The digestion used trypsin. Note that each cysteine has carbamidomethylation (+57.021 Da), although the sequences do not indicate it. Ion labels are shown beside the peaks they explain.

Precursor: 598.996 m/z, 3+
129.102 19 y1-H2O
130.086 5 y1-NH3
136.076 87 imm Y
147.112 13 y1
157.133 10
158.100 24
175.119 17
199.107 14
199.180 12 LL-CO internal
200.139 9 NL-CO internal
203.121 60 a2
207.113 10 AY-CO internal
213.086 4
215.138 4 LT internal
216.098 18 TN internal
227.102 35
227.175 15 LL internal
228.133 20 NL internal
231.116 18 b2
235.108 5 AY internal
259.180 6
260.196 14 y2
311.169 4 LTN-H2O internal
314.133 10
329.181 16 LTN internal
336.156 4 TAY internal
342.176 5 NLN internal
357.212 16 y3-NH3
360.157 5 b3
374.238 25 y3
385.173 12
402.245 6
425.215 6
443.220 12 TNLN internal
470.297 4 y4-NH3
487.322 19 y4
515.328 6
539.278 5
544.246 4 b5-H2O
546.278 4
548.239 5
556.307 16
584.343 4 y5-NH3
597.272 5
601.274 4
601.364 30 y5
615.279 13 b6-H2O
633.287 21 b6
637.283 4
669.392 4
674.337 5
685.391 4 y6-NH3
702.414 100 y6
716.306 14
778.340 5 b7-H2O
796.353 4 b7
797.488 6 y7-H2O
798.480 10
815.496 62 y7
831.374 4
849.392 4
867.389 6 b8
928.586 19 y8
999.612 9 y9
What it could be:
#1 MVETTAYALLTNLNLK (99%)
Molecular formula: C80H135N19O25S | Cleavages seen: 12 of 15 | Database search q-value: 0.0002 | Residues whose order the peaks leave open: M1-V2, T4-A6